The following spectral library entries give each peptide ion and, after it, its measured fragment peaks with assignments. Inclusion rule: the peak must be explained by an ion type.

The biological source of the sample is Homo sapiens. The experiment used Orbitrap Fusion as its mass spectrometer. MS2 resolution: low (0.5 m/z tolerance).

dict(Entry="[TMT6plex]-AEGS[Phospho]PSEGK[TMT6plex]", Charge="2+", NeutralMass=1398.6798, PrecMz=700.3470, mz=[273.22,301.21,376.23,402.23,430.20,433.25,487.22,544.24,556.24,557.21,562.29,636.29,691.33,728.37,740.34,746.39,747.36,815.42,820.31,869.39,870.31,872.42,873.33,895.32,926.38,949.33,967.30,970.39,1001.49,1024.35,1081.38], abundance=[34,83,60,48,223,342,64,24,990,29,82,24,396,56,23,1000,39,42,33,156,14,208,20,28,31,43,75,42,91,16,21], assignment=["a1","b1","y1","a2","b2","y2","b3","y3-H2O","b4-H3PO4","b4-H3PO4 M+1","y3","b4-H2O","prec-H2O²⁺","y5-H2O","b6-H3PO4","y5","y5 M+1","y6-H3PO4","b6-H2O","b7-H3PO4","b7-H3PO4 M+1","y7-H3PO4","y7-H3PO4 M+1","y6-H2O","b8-H3PO4","b7-H2O","b7","y7","y8-H3PO4","b8","y8-H2O"])
Conf.: fairly high, 95%
Lower-ranked matches: [TMT6plex]-AEGSPS[Phospho]EGK[TMT6plex] (very low, 5%)

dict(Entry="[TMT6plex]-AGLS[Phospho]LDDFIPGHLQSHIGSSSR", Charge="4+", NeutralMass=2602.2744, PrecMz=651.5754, mz=[301.11,376.25,436.02,471.12,493.04,540.31,604.84,673.22,682.34,830.57,883.41,884.26,981.17,1030.40,1031.31,1071.40,1072.36], abundance=[27,172,85,24,89,162,123,83,1000,100,157,93,43,190,48,72,24], assignment=["b1","b5²⁺","y4","b3","y5","b4-H3PO4","y11²⁺","y13-NH3²⁺ or y13-H2O²⁺","y13²⁺","y8","b7-H3PO4","b7-H3PO4 M+1","b7","b8-H3PO4","b8-H3PO4 M+1","y10","y10 M+1"])
Conf.: high, 99%